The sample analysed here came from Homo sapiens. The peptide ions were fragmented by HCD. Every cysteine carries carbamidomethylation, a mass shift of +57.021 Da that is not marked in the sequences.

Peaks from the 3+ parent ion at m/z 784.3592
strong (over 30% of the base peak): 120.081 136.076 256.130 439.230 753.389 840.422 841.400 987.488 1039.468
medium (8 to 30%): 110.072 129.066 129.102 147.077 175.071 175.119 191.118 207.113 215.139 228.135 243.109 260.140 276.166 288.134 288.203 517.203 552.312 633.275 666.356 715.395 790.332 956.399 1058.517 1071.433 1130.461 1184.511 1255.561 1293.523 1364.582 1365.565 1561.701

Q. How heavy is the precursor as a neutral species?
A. Neutral mass = 3 × (m/z − 1.00728) = 2350.056 Da.

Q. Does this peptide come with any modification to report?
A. Modifications to report: none.

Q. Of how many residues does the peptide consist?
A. Number of residues: 21.

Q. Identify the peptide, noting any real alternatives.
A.
  SSVSEYHPADGYAFSSNIYTR | 99%

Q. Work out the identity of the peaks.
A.
mz,ion
175.119,y1
276.166,y2
439.230,y3
552.312,y4
666.356,y5
753.389,y6
840.422,y7
987.488,y8
1058.517,y9
1039.468,y18^2
175.071,b2
790.332,b7
1130.461,b11
1293.523,b12
1364.582,b13
256.130,b3-H2O
147.077,a2
228.135,int. NI
517.203,int. SEYH
110.072,immonium H
120.081,immonium F
136.076,immonium Y

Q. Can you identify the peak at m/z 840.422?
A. At m/z 840.422: y7, corresponding to the last 7 residues (SSNIYTR), charge 1+.

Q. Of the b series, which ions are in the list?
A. b2, b7, b11, b12 and b13.

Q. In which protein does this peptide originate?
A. Epidermal growth factor receptor kinase substrate 8 (EPS8, Q12929), residues 480 to 500.